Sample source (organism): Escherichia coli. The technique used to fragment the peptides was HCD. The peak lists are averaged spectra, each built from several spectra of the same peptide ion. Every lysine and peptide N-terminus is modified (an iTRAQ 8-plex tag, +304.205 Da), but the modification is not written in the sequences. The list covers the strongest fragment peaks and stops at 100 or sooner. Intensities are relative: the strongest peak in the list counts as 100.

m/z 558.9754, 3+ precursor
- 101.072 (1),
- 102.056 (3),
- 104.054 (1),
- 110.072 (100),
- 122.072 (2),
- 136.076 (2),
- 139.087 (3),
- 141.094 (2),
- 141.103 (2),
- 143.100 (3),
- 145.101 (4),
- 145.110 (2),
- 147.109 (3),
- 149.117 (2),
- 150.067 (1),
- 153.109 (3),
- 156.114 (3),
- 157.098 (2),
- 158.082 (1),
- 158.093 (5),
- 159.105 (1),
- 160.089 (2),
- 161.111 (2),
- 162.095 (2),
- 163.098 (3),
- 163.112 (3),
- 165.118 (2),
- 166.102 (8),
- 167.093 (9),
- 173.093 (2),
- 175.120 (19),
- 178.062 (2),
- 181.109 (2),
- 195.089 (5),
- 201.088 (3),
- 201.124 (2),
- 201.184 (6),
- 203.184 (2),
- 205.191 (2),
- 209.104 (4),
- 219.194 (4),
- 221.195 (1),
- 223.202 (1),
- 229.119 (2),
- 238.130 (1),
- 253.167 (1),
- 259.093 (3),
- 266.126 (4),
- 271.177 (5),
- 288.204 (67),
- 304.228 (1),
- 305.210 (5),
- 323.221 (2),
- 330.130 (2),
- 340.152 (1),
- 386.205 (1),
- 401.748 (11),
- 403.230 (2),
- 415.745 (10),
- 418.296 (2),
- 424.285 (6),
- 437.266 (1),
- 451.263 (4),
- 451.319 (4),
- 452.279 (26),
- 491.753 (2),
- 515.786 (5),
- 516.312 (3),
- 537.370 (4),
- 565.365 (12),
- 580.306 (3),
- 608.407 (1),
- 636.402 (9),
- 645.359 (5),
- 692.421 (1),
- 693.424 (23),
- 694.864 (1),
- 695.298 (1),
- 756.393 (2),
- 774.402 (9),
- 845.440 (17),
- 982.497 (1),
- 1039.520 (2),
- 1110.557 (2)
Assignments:
175.12 y1
288.20 y2
403.23 y3
516.31 y4
645.36 y5
774.40 y6
845.44 y7
982.50 y8
491.75 y8²⁺
1039.52 y9
1110.56 y10
452.28 b1
565.37 b2
636.40 b3
693.42 b4
415.75 b5²⁺
451.26 b6²⁺
515.79 b7²⁺
580.31 b8²⁺
158.09 y1-NH3
271.18 y2-NH3
386.21 y3-NH3
756.39 y6-H2O
424.29 a1
537.37 a2
608.41 a3
167.09 internal GH-CO
173.09 internal AE-CO
181.11 internal HA-CO
195.09 internal GH
201.09 internal AE
201.12 internal LD-CO
209.10 internal HA
229.12 internal LD
259.09 internal EE
266.13 internal AGH
330.13 internal AEE
102.06 Imm-E
110.07 Imm-H
305.21 cleaved tag
Leading candidate: FLAGHAEELDLR (firm)
Formula: C68[13C]7H119N20[15N]O22
Calculated monoisotopic mass: 1673.9044 Da
Source protein: Cytosol non-specific dipeptidase (pepD, P15288)
Position in protein: 234-245
Taxon: Escherichia coli